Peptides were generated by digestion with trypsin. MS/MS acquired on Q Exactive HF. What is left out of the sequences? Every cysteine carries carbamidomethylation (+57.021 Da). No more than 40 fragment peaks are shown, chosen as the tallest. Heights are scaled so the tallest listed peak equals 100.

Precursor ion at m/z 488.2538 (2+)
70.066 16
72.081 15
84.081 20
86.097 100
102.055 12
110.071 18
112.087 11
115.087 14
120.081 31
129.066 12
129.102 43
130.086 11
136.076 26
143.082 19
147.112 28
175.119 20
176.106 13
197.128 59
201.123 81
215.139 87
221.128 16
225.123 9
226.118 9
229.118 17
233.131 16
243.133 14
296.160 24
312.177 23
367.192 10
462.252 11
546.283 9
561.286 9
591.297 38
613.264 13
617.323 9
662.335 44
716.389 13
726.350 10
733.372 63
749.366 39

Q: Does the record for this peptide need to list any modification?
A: Nope.

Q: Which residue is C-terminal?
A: It is lysine (K).

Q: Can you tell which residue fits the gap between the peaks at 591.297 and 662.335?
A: A difference of 71.038 is observed; it matches alanine (A), residue mass 71.037.

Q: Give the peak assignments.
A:
* 147.112 = y1
* 462.252 = y4
* 591.297 = y5
* 662.335 = y6
* 733.372 = y7
* 367.192 = y7++
* 243.133 = b2
* 129.102 = y1-H2O
* 130.086 = y1-NH3
* 225.123 = b2-H2O
* 296.160 = b3-H2O
* 102.055 = a1
* 215.139 = a2
* 115.087 = int. AA-CO
* 143.082 = int. AA
* 201.123 = int. SI
* 84.081 = Imm-K-NH3
* 86.097 = Imm-L/I

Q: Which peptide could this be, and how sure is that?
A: EIAAEDSIK, probability 0.99